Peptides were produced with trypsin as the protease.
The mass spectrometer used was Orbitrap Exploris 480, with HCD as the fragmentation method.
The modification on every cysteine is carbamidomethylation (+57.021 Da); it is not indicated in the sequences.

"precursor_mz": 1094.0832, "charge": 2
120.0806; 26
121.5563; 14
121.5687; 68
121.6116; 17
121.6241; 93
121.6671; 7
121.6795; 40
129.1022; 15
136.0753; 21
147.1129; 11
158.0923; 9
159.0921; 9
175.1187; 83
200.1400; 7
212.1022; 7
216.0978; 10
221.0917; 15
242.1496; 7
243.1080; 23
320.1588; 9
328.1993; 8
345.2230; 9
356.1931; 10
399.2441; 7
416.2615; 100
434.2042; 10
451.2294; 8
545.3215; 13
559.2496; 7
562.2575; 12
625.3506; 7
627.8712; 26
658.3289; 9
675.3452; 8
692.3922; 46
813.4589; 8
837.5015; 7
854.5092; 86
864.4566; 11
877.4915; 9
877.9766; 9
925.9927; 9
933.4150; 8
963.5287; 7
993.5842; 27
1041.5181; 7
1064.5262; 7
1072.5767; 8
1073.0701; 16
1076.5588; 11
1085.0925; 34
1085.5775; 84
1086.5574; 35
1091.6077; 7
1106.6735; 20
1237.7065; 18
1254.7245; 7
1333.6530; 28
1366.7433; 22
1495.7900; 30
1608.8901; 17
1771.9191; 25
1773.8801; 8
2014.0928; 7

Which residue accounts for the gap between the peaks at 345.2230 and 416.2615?
Difference 71.0385, in line with alanine (A) (residue mass 71.0371).

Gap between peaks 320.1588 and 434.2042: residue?
Spacing 114.0454 -> asparagine (N), residue mass 114.0429.

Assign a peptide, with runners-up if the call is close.
YGVNQLEEMLRPLVEAGLR (confident, 99%)

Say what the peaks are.
136.0753 is immonium Y, 158.0923 is y1-NH3, 175.1187 is y1, 221.0917 is b2, 242.1496 is internal-QL, 243.1080 is internal-NQ, 320.1588 is b3, 328.1993 is y3-NH3, 345.2230 is y3, 356.1931 is internal-NQL, 416.2615 is y4, 434.2042 is b4, 562.2575 is b5, 627.8712 is y11++, 658.3289 is b6-NH3, 675.3452 is b6, 692.3922 is y12++, 813.4589 is y14++, 854.5092 is y8, 877.4915 is y15++, 925.9927 is y16-NH3++, 933.4150 is b8, 993.5842 is y9-NH3, 1085.0925 is precursor-H2O++, 1085.5775 is precursor-NH3++, 1106.6735 is y10-NH3, 1237.7065 is y11-NH3, 1254.7245 is y11, 1333.6530 is b11, 1366.7433 is y12-NH3, 1495.7900 is y13-NH3, 1608.8901 is y14-NH3, 1771.9191 is b15

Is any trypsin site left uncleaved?
The peptide contains none.

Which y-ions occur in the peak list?
y1, y3, y4, y8, y11, y12, y14 and y15.

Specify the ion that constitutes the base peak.
It is y4 at m/z 416.2615: the last 4 residues (AGLR), charge 1+.